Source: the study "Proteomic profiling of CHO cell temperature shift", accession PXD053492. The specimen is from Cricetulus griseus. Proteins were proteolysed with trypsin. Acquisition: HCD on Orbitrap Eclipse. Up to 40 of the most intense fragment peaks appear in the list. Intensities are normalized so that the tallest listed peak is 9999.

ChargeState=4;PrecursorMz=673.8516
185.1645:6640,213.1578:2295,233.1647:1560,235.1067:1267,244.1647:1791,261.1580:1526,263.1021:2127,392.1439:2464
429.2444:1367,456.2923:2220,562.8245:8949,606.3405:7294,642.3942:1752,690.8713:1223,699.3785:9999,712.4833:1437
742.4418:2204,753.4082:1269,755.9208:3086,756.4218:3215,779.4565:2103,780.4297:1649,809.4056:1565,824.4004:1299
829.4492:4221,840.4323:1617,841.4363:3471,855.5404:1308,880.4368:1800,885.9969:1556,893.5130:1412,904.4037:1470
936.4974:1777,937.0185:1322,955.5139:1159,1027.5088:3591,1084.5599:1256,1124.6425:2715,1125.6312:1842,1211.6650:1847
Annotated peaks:
456.29 y4
712.48 y6 +KK
1124.64 y10
562.82 y10²⁺
1211.67 y11 +S
606.34 y11²⁺
699.38 y12²⁺ +W
755.92 y13²⁺ +L
829.45 y14²⁺ +F
886.00 y15²⁺ +L
213.16 b2 +LV
690.87 y12-NH3²⁺
904.40 b9-H2O
185.16 a2
233.16 internal LF-CO
235.11 internal DF-CO
261.16 internal LF
263.10 internal DF
756.42 y13²⁺ iso1
ID: LVSGSDDFTLFLWSPAEDKKPLAR (90%)
Mods: none
Calculated monoisotopic mass: 2691.3908 Da
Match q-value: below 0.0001
Residues the ladder does not order: L1-V2, S3-T9, P15-D18, P21-R24